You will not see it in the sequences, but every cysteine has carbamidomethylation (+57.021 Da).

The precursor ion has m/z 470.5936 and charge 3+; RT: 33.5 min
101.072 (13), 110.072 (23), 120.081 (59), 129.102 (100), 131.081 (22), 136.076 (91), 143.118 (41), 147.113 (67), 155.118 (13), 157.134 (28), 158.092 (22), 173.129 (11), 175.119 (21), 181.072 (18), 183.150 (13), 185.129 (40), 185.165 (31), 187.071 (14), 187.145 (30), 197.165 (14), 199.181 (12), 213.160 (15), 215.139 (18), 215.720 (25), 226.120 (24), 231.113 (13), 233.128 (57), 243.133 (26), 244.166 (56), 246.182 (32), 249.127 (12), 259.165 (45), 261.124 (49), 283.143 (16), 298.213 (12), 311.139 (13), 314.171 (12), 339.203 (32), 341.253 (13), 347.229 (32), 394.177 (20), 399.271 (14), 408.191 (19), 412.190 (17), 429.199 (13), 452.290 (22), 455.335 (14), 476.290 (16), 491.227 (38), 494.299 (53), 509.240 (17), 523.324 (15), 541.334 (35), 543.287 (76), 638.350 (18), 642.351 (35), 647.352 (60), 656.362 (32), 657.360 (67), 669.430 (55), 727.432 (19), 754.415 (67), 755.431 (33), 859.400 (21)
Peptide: KVLEADPYFTVK, probability 99%
Mods: none | Chemical formula: C67H104N14O19 | Bonds covered: 8 of 11 | Measured neutral mass: 1408.759 Da | Residues the ladder does not order: K1-L3, E4-A5
Labelled peaks: 120.081 immonium F | 129.102 y1-H2O | 136.076 immonium Y | 147.113 y1 | 246.182 y2 | 314.171 LEA internal | 341.253 b3 | 347.229 y3 | 394.177 YFT-H2O internal | 408.191 PYF internal | 412.190 YFT internal | 429.199 LEAD internal | 452.290 b4-H2O | 476.290 y4-H2O | 494.299 y4 | 509.240 PYFT internal | 523.324 b5-H2O | 541.334 b5 | 638.350 b6-H2O | 656.362 b6 | 657.360 y5 | 754.415 y6

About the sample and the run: The sample analysed here came from Mus musculus. Sample details: strain: C57BL/6; material: knee joint cartilage; health: osteoarthritis (anterior cruciate ligament transection). enzyme=trypsin. Instrument: Q Exactive HF.